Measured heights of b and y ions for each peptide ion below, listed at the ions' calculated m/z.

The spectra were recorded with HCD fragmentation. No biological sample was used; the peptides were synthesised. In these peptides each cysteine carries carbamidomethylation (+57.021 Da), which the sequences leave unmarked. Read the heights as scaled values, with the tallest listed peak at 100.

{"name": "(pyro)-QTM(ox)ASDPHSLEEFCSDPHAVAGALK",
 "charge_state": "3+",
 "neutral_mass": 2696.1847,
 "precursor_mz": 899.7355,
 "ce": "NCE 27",
 "mz": [147.113,260.197,360.122,383.732,388.255,431.159,432.259,459.293,489.772,518.192,533.288,558.361,613.303,629.398,633.218,686.838,751.359,766.457,815.880,863.510,867.330,872.422,915.938,954.362,978.537,984.468,1032.994,1034.904,1065.569,1067.446,1070.423,1090.507,1119.957,1134.024,1169.542,1183.986,1196.489,1219.505,1225.599,1276.047,1325.531,1472.600,1834.689],
 "rel": [17,7,25,11,5,16,100,11,2,5,6,8,6,19,4,9,6,7,8,36,5,13,10,4,5,5,41,4,13,3,3,5,3,4,6,5,4,10,7,5,7,4,8],
 "annotation": ["y1","y2","b3","y8 2+","y4","b4","y9 2+","y5","y10 2+","b5","y11 2+","y6","y12 2+","y7","b6","y13 2+","y14 2+","y8","y15 2+","y9","b8","y16 2+","y17 2+","b9","y10","y18 2+","y19 2+","b18 2+","y11","b10","b19 2+","y20 2+","b20 2+","y21 2+","y22 2+","b22 2+","b11","b23 2+","y12","b24 2+","b12","b13","b16"]}

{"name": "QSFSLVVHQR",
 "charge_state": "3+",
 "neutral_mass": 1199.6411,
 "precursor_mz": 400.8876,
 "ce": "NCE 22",
 "mz": [175.119,216.098,220.622,270.156,303.178,319.690,376.232,419.748,440.236,493.283,536.799,539.305,638.373,751.457,838.489],
 "rel": [4,4,15,17,11,38,34,100,38,40,17,38,15,4,4],
 "annotation": ["y1","b2","y3 2+","y4 2+","y2","y5 2+","y6 2+","y7 2+","y3","y8 2+","y9 2+","y4","y5","y6","y7"]}

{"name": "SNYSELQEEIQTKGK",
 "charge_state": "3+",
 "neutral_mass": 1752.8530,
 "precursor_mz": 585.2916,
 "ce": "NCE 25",
 "mz": [202.082,204.134,365.146,433.277,466.756,530.785,561.336,587.327,651.849,674.420,695.365,776.896,803.462,833.918,932.505,1060.563],
 "rel": [36,3,5,2,1,5,3,18,35,3,65,100,3,7,4,2],
 "annotation": ["b2","y2","b3","y4","y8 2+","y9 2+","y5","y10 2+","y11 2+","y6","y12 2+","y13 2+","y7","y14 2+","y8","y9"]}

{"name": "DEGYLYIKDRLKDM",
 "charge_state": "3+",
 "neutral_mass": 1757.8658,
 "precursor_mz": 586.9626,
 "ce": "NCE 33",
 "mz": [150.058,245.077,265.085,302.098,393.180,453.247,465.162,506.264,509.789,578.246,591.321,647.863,662.365,729.395,747.901,757.905,777.392,805.415,822.427,905.487,1018.571,1181.635,1294.719],
 "rel": [5,50,5,25,4,8,4,2,16,1,44,47,8,14,6,100,14,1,3,25,15,12,2],
 "annotation": ["y1","b2","y2","b3","y3","y7 2+","b4","y4","y8 2+","b5","y9 2+","y10 2+","y5","y11 2+","b12 2+","y12 2+","y6","b13 2+","y13 2+","y7","y8","y9","y10"]}

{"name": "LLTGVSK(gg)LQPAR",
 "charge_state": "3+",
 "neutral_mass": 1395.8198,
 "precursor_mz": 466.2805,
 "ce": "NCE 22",
 "mz": [172.108,175.119,227.175,328.223,343.209,413.748,457.264,463.787,471.267,484.313,506.799,527.816,535.309,584.352,585.833,642.375,813.483,826.489,913.521],
 "rel": [2,2,22,3,42,1,10,1,17,2,5,2,10,9,100,14,1,2,4],
 "annotation": ["y3 2+","y1","b2","b3","y3","y6 2+","y7 2+","b8 2+","y4","b5","y8 2+","b9 2+","y9 2+","y5","y10 2+","y11 2+","b7","y6","y7"]}

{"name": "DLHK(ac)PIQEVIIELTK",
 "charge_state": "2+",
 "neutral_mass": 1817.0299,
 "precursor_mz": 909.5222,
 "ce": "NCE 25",
 "mz": [147.113,248.160,361.245,366.177,490.287,536.283,551.798,603.371,608.340,664.882,716.455,726.937,729.404,746.420,795.467,852.009,1072.625,1102.589,1215.673,1282.762,1328.757,1452.867,1457.800],
 "rel": [3,7,5,26,7,86,2,5,8,2,2,8,7,2,42,12,2,5,5,100,5,16,3],
 "annotation": ["y1","y2","y3","b3","y4","b4","b9 2+","y5","b10 2+","b11 2+","y6","y12 2+","b12 2+","b6","y13 2+","y14 2+","y9","b9","b10","y11","b11","y12","b12"]}

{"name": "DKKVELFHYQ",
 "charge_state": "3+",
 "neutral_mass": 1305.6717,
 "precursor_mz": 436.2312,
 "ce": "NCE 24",
 "mz": [147.076,236.150,244.129,297.637,300.671,310.140,354.179,357.213,372.224,447.199,468.235,471.293,499.277,532.282,580.809,594.267,596.330,707.351,836.394,860.488,997.547],
 "rel": [69,2,7,2,10,46,7,12,4,9,2,5,100,20,50,24,7,14,2,3,2],
 "annotation": ["y1","b4 2+","b2","y4 2+","b5 2+","y2","y5 2+","b6 2+","b3","y3","y7 2+","b4","b8 2+","y8 2+","b9 2+","y4","y9 2+","y5","y6","b7","b8"]}